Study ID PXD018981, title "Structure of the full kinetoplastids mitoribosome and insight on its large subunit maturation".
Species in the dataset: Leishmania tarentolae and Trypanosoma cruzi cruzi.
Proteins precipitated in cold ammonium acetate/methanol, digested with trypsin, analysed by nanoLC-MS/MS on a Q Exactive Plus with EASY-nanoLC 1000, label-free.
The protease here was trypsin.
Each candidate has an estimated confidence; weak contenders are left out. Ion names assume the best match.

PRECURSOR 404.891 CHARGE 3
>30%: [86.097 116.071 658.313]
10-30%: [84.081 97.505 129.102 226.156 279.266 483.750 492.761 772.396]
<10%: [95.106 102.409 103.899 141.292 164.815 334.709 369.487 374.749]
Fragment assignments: y1 +P = 116.071, b6 = 658.313, b9^2 +PKT = 492.761, b9-H2O^2 = 483.750, int. PK = 226.156, imm. K-NH3 = 84.081, imm. L/I = 86.097
What it could be:
1. LSRGEDPKTIP, probability 90%
PTMs: none
Molecular formula: C52H89N15O18
Theoretical neutral mass: 1211.6510 Da
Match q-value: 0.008
Observed mass: 1211.651 Da
Order not fixed by the main ion series: L1-D6, P7-T9